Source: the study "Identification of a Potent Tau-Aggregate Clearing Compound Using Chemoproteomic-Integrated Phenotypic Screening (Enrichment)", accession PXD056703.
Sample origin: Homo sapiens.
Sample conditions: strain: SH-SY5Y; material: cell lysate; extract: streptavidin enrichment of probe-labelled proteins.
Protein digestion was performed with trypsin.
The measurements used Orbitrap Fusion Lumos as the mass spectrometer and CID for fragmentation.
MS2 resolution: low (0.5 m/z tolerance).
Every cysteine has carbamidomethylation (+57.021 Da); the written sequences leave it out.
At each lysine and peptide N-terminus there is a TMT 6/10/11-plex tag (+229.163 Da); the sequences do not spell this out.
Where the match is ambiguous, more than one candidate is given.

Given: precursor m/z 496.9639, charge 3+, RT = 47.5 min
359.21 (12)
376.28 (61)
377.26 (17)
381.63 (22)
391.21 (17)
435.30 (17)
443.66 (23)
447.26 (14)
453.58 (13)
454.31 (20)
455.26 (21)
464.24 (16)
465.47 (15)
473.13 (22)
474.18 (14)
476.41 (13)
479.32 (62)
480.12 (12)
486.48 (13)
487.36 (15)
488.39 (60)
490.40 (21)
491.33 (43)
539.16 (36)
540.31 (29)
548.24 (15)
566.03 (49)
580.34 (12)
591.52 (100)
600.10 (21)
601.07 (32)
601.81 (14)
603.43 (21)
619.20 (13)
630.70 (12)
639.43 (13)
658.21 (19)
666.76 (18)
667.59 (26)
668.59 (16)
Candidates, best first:
* KIADEDALR, good, 90%
Theoretical neutral mass: 1487.8713 Da; Error: -1.0 ppm; Matched intensity: 13%; Bonds covered: 2 of 8; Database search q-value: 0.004; Source protein: E3 ubiquitin-protein ligase BRE1B (RNF40, O75150); Taxon: Homo sapiens; Stretches of unproven order: K1-D4, E5-D6, A7-R9
What each peak is:
| m/z | ion |
|---|---|
| 359.21 | y3 |
| 491.33 | prec-H2O+++ |
| 566.03 | b6++ |
| 603.43 | y5 |